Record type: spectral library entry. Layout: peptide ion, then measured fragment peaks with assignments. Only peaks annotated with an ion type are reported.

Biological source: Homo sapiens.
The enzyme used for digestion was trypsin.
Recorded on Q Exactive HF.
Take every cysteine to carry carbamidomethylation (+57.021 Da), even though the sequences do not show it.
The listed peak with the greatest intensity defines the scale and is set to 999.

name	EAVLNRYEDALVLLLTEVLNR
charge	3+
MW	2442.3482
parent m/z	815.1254
   Ion m/z norm. int.        ion
--------------------------------
   175.119        276         y1
   199.180        104 internal LL-CO
   201.123        259 internal EV-CO
   227.173         94 internal LL
   229.119        145 internal EV
   289.161        108         y2
   402.245         97         y3
   501.313        297         y4
   630.354        376         y5
   731.402        999         y6
   827.465         80     y7-NH3
   844.493        560         y7
   957.556        449         y8
  1070.646        374         y9
  1090.496        117         b9
  1161.558        562        b10
  1274.643        551        b11
  1373.685        397        b12
  1486.763         84        b13
Estimated probability: 98%

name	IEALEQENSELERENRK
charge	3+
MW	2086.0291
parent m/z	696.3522
   Ion m/z norm. int.        ion
--------------------------------
   147.112        994         y1
   215.139        999         a2
   243.132        895         b2
   314.170        668         b3
   637.824        178      y10²⁺
   702.334        158      y11²⁺
   766.368        119      y12²⁺
   830.897        319      y13²⁺
   887.433        304      y14²⁺
   922.960        863      y15²⁺
   987.461        399      y16²⁺
  1056.559        120     y8-NH3
Estimated probability: 99%

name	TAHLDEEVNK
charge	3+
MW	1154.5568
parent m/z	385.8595
   Ion m/z norm. int.        ion
--------------------------------
   147.113        727         y1
   209.102        722 internal AH
   244.129        226     y2-NH3
   261.155        999         y2
   292.139        156     b3-H2O
   310.151        826         b3
   322.187        172 internal AHL
   360.222        669         y3
   366.178        287 internal HLD
   437.214        234 internal AHLD
   471.256        170     y4-H2O
   520.253        177     b5-H2O
   538.258        228         b5
   667.312        160         b6
Estimated probability: 99%

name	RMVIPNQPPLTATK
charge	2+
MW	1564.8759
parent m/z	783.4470
   Ion m/z norm. int.        ion
--------------------------------
   147.112        351         y1
   230.150         70     y2-H2O
   248.160        239         y2
   308.195         52 internal PPL
   319.197        108         y3
   340.159        166 internal PNQ
   409.243        202 internal PPLT
   420.247        270         y4
   472.306        223         a4
   500.300        655         b4
   630.380         57         y6
   709.419         65     y7-H2O
   711.395        126         b6
   727.432        518         y7
   774.431        225 prec-H2O²⁺
   811.463        297         a7
   822.429         73     b7-NH3
   839.456        999         b7
  1066.581        260        y10
  1118.641        132        a10
  1146.651        107        b10
  1318.728        118        b12
  1419.771         62        b13
Estimated probability: 99%